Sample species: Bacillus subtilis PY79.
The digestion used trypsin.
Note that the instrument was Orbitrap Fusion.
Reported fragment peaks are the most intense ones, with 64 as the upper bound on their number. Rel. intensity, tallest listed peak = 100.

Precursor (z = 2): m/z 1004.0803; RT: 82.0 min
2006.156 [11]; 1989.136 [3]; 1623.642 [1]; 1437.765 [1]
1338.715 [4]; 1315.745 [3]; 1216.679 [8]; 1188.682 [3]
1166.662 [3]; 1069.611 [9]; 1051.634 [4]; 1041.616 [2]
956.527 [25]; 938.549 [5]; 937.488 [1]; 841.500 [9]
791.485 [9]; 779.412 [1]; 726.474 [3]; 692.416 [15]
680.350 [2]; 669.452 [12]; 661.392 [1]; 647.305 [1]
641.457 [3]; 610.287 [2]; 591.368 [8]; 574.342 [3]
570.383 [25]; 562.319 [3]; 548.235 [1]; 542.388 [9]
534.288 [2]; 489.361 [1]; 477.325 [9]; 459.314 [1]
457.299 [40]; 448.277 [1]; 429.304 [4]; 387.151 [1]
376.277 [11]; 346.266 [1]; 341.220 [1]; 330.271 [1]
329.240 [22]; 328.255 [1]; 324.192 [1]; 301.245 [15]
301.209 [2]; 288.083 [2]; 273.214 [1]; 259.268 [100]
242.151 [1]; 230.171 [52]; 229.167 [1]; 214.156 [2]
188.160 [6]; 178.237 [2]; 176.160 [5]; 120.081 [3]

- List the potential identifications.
  [TMT6plex]-VQLVGDDLFVTNTK[TMT6plex] [confident, 99%]

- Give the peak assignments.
  230.171 → whole tag
457.299 → b2
570.383 → b3
956.527 → b7
329.240 → b1
692.416 → y4
301.245 → a1
669.452 → b4
376.277 → y1
1069.611 → b8
477.325 → y2
542.388 → a3
791.485 → y5
841.500 → b6
591.368 → y3
1216.679 → b9
938.549 → y6
1051.634 → y7
429.304 → a2
1338.715 → y10
1188.682 → a9
1315.745 → b10
574.342 → y3-NH3
726.474 → b5
1166.662 → y8
120.081 → imm F
641.457 → a4
214.156 → int QL-CO
288.083 → int GDD
1041.616 → a8
387.151 → int VGDD
459.314 → y2-H2O
242.151 → int QL
341.220 → int QLV